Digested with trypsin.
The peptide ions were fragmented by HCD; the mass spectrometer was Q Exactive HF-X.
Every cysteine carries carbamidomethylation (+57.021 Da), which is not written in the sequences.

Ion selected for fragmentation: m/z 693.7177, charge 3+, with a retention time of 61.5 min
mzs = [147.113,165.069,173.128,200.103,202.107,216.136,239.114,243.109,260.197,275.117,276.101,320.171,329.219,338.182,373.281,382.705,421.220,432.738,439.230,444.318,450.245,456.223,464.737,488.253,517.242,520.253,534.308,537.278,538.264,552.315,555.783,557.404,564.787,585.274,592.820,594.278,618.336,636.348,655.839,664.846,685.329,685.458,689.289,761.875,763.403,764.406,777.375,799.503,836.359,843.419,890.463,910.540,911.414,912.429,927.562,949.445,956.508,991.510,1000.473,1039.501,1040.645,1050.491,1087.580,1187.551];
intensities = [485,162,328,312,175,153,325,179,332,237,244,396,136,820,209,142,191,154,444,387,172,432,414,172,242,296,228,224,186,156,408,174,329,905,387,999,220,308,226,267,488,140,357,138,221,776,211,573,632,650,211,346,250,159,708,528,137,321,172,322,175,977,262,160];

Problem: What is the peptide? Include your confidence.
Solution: AQLHSVQM[Oxidation]QLQNQIALIK [0.99]

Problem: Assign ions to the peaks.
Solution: 147.113 (y1), 260.197 (y2), 373.281 (y3), 444.318 (y4), 557.404 (y5), 685.458 (y6), 799.503 (y7), 927.562 (y8), 1040.645 (y9), 200.103 (b2), 450.245 (b4), 537.278 (b5), 636.348 (b6), 764.406 (b7), 382.705 (b7++), 456.223 (b8++), 1039.501 (b9), 520.253 (b9++), 761.875 (b13++), 910.540 (y8-NH3), 618.336 (b6-H2O), 320.171 (int. LHS-H2O), 338.182 (int. LHS), 517.242 (int. QM[Oxidation]QL)